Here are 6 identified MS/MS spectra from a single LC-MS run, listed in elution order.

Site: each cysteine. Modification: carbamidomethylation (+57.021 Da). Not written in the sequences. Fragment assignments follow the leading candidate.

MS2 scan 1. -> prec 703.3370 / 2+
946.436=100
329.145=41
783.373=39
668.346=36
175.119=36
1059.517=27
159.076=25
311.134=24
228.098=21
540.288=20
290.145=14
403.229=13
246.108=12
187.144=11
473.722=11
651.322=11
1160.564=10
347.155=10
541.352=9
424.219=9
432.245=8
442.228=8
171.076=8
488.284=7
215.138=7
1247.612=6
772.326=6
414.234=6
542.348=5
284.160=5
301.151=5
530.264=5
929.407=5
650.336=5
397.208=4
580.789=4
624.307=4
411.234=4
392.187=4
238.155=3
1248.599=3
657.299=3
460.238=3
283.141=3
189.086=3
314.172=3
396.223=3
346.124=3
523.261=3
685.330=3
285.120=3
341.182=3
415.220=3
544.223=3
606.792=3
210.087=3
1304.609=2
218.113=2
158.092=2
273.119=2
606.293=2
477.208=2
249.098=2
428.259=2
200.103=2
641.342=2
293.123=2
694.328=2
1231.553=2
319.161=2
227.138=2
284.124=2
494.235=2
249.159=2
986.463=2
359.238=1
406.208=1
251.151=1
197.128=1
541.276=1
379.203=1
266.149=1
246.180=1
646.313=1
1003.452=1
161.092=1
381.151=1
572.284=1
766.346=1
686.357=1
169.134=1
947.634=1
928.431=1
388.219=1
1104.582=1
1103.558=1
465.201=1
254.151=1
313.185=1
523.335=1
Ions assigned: y1-NH3 (158.09), b2 (159.08), ST-CO internal (161.09), ST-H2O internal (171.08), y1 (175.12), TI-CO internal (187.14), ST internal (189.09), TI-H2O internal (197.13), TI internal (215.14), a3 (218.11), b3-H2O (228.10), b3 (246.11), HL internal (251.15), y2-NH3 (273.12), y2 (290.15), a4 (319.16), b4-H2O (329.15), b4 (347.16), DQH internal (381.15), y6++ (392.19), y3 (403.23), a5 (432.25), b5-H2O (442.23), b5 (460.24), y7++ (473.72), DQHL internal (494.24), y4-NH3 (523.26), y8++ (530.26), y4 (540.29), y9++ (580.79), y10++ (624.31), y5-H2O (650.34), y5-NH3 (651.32), y5 (668.35), p-H2O++ (694.33), y6-NH3 (766.35), y6 (783.37), y7-H2O (928.43), y7-NH3 (929.41), y7 (946.44), b9 (1003.45), y8 (1059.52), y9 (1160.56), b11 (1231.55)
Top hit: TGSTIYDQHLDR
Estimated confidence: 99%
Other candidates: none

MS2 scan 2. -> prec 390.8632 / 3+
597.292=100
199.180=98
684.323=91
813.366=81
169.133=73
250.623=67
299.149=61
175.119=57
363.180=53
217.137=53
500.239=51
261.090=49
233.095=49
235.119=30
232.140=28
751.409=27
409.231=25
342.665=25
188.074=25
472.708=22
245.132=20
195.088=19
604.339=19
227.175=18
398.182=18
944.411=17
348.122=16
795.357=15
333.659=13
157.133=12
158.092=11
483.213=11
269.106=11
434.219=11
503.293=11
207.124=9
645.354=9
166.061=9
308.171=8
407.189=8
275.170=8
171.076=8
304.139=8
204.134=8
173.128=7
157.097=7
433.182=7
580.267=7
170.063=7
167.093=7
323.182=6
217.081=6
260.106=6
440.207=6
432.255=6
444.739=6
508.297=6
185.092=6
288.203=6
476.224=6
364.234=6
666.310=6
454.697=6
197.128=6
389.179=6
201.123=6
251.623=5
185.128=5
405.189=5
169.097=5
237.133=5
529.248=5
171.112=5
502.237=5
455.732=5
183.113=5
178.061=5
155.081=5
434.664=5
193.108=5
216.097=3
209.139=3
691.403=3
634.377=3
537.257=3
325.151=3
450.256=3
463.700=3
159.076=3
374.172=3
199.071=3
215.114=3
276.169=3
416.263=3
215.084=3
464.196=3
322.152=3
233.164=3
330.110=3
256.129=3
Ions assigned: SP-CO internal (157.10), y1-NH3 (158.09), y1 (175.12), SP internal (185.09), ES-H2O internal (199.07), a2 (199.18), PH-CO internal (207.12), y2-NH3 (215.11), ES internal (217.08), LM-CO internal (217.14), b2 (227.18), y2 (232.14), ME-CO internal (233.10), PH internal (235.12), LM internal (245.13), y4++ (250.62), ME internal (261.09), HM internal (269.11), y5++ (299.15), SPH-H2O internal (304.14), SPH internal (322.15), MES-H2O internal (330.11), y6-H2O++ (333.66), y6++ (342.67), MES internal (348.12), y3 (363.18), LME internal (374.17), y7-H2O++ (398.18), y7++ (407.19), y8-H2O++ (463.70), y8-NH3++ (464.20), y8++ (472.71), y4-NH3 (483.21), y4 (500.24), y9++ (529.25), y5-NH3 (580.27), y5 (597.29), y6-H2O (666.31), y6 (684.32), y7-H2O (795.36), y7 (813.37), y8 (944.41)
Top hit: ILMESPHMGR
Estimated confidence: 99%
Other candidates: none

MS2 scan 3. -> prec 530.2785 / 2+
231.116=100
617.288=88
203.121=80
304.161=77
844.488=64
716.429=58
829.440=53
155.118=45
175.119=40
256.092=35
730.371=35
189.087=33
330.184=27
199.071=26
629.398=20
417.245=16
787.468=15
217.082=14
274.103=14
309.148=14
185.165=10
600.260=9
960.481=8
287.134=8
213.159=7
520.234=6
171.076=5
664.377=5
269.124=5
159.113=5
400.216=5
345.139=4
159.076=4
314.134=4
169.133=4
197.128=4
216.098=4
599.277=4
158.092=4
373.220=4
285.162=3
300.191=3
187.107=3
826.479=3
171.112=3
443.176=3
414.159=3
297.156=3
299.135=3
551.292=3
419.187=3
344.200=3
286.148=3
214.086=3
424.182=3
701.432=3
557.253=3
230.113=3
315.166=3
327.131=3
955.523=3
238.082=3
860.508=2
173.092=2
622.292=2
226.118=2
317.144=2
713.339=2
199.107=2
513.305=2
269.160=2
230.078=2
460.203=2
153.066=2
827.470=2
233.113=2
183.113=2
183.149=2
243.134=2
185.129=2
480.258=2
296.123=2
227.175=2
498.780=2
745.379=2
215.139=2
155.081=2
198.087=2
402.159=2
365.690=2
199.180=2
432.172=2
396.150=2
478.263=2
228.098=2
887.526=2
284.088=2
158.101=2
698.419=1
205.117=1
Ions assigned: y1-NH3 (158.09), PT-CO internal (171.11), y1 (175.12), VL-CO internal (185.17), TD-CO internal (189.09), TD-H2O internal (199.07), PT internal (199.11), a2 (203.12), VL internal (213.16), TD internal (217.08), b2 (231.12), y2-H2O (286.15), y2-NH3 (287.13), PTD-H2O internal (296.12), y2 (304.16), y5++ (309.15), PTD internal (314.13), b3 (330.18), MVL internal (344.20), y6++ (365.69), y3-NH3 (402.16), y3 (419.19), PTDE internal (443.18), y4 (520.23), y5-H2O (599.28), y5-NH3 (600.26), y5 (617.29), y6-NH3 (713.34), y6 (730.37), y7 (829.44), y8 (960.48)
Top hit: VMVLPTDER
Estimated confidence: 99%
Other candidates: none

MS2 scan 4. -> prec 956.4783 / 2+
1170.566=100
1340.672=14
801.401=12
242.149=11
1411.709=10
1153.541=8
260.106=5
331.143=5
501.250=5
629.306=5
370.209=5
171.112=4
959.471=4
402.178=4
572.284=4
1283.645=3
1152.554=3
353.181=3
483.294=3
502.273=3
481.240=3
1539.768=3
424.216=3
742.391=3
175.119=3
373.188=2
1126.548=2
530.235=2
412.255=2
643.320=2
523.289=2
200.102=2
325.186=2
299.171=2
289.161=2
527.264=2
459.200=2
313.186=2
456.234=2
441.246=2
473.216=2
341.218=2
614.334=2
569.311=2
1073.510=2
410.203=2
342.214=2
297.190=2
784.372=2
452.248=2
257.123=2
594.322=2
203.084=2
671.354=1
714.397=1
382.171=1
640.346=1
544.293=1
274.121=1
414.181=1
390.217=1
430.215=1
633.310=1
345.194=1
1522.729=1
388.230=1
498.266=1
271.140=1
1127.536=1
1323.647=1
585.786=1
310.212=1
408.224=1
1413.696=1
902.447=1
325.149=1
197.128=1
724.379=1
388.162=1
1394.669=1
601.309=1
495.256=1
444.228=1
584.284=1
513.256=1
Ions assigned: b2 (171.11), y1 (175.12), QA internal (200.10), AM internal (203.08), b3 (242.15), QAG internal (257.12), MQ internal (260.11), AAM internal (274.12), y2 (289.16), IPN internal (325.19), AMQ internal (331.14), a4 (345.19), QAGI internal (370.21), b4 (373.19), MQAG internal (388.16), y3 (388.23), AAMQ internal (402.18), PAMN internal (414.18), MNVN internal (459.20), b5 (501.25), y4 (502.27), a6 (544.29), b6 (572.28), y11++ (585.79), a7 (601.31), b7 (629.31), y5 (633.31), a8 (714.40), b8-H2O (724.38), b8 (742.39), y7-NH3 (784.37), y7 (801.40), y8 (902.45), y9 (959.47), y10 (1073.51), y11-H2O (1152.55), y11-NH3 (1153.54), y11 (1170.57), y12 (1283.65), y13-NH3 (1323.65), y13 (1340.67), y14-NH3 (1394.67), y14 (1411.71), y15-NH3 (1522.73), y15 (1539.77)
Top hit: VAAMQAGIPNGTPAMNVNR
Estimated confidence: 99%
Other candidates: none

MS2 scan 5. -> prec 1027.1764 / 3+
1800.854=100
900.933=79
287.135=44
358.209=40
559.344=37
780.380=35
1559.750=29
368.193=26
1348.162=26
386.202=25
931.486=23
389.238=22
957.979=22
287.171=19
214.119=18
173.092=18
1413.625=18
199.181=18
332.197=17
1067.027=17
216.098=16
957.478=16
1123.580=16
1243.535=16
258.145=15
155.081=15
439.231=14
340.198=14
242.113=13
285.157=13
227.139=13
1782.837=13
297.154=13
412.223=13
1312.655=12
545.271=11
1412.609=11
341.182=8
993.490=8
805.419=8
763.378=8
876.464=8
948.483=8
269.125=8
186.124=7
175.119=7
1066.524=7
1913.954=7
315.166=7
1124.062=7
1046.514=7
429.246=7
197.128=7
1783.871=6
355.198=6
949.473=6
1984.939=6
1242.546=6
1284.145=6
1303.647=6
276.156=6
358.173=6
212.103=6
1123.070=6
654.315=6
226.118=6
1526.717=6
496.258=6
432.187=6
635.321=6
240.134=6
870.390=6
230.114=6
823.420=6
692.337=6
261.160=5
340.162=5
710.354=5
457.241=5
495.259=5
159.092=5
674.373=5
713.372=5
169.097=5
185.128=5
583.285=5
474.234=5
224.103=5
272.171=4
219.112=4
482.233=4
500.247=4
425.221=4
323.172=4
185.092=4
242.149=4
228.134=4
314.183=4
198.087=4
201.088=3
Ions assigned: b2-H2O (155.08), imm(W) (159.09), b2 (173.09), SP internal (185.09), AL internal (185.13), TGG-H2O internal (198.09), b3-H2O (212.10), GGV internal (214.12), TGG internal (216.10), FA internal (219.11), PGS-H2O internal (224.10), PGA internal (226.12), GVA internal (228.13), b3 (230.11), PGS internal (242.11), y2-H2O (258.15), LF internal (261.16), b4-H2O (269.13), y2 (276.16), GGVA internal (285.16), b4 (287.14), KDA internal (315.17), LFA internal (332.20), LPGS internal (355.20), a5 (358.21), b5-H2O (368.19), b5 (386.20), y3 (389.24), a6 (429.25), b6-H2O (439.23), b6 (457.24), YLFA internal (495.26), b7-H2O (496.26), y5 (559.34), b9-H2O (654.32), y6 (674.37), y14++ (780.38), y17++ (900.93), y8 (931.49), b11 (948.48), y18++ (957.48), y18++ M+1 (957.98), y9 (1046.51), y20++ (1066.52), y20++ M+1 (1067.03), y21++ (1123.07), y21++ M+1 (1123.58), y25-NH3++ (1303.65), y14 (1559.75), y17-H2O (1782.84), y17 (1800.85), y18 (1913.95)
Top hit: ATGGVAGGTYLFALPGSPGACKDAWDGILEK
Estimated confidence: 99%
Other candidates: none

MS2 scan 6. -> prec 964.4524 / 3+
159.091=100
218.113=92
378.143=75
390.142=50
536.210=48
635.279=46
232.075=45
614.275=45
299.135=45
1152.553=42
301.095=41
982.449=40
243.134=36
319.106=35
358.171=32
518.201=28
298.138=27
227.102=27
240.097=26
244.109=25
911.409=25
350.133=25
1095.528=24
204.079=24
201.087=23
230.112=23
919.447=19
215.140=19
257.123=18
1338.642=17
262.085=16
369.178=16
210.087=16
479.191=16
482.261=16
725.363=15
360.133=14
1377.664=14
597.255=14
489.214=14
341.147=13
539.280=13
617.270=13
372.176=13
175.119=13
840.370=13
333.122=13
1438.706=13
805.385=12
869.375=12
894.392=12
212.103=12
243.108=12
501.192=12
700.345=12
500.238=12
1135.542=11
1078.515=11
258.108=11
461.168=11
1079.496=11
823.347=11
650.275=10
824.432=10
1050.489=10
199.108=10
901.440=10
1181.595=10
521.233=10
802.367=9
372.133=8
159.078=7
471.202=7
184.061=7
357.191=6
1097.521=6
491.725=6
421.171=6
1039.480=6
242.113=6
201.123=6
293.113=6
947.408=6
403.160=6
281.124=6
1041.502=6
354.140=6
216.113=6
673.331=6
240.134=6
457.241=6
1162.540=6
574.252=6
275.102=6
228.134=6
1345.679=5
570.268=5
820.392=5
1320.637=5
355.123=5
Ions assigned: GT internal (159.08), imm(W) (159.09), PE-CO internal (199.11), y2-NH3 (201.09), VT internal (201.12), CA-CO internal (204.08), NP internal (212.10), a2 (215.14), GW-CO internal (216.11), y2 (218.11), PE internal (227.10), TQ internal (230.11), CA internal (232.08), EQ-H2O internal (240.10), QN internal (243.11), b2 (243.13), GW internal (244.11), QQ internal (257.12), EQ internal (258.11), TC internal (262.09), YE-H2O internal (275.10), YE internal (293.11), PEA internal (298.14), GTC-H2O internal (301.10), GTC internal (319.11), TCA internal (333.12), NPE internal (341.15), YEG internal (350.13), LGW internal (357.19), TQQ internal (358.17), y3-H2O (360.13), PEAA internal (369.18), b3 (372.18), y3 (378.14), GTCA internal (390.14), QYE-H2O internal (403.16), QYE internal (421.17), VTQQ internal (457.24), y4 (479.19), PEAAL internal (482.26), b4 (500.24), EEQN internal (501.19), y5-H2O (518.20), TQQY internal (521.23), y5 (536.21), PEAALG internal (539.28), b5-NH3 (597.26), b5 (614.28), y6-H2O (617.27), y6 (635.28), y8 (805.39), b7-NH3 (823.35), b7 (840.37), b8-NH3 (894.39), b8 (911.41), b9 (982.45), b10-NH3 (1078.52), b10 (1095.53), b11 (1152.55), b12 (1338.64)
Top hit: IEEQNPEAALGWVTQQYEGLVGTCAQ
Estimated confidence: 99%
Other candidates: none

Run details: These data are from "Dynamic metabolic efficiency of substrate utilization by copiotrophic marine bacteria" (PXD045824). Organisms in this study: Alteromonas macleodii and Ruegeria pomeroyi DSS-3. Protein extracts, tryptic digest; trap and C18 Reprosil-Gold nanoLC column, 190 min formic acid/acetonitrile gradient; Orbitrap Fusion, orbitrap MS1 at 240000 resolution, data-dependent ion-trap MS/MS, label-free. The sample: strain: DSS-3; material: cells; medium: acetate. Protease: trypsin. Instrument = Orbitrap Fusion.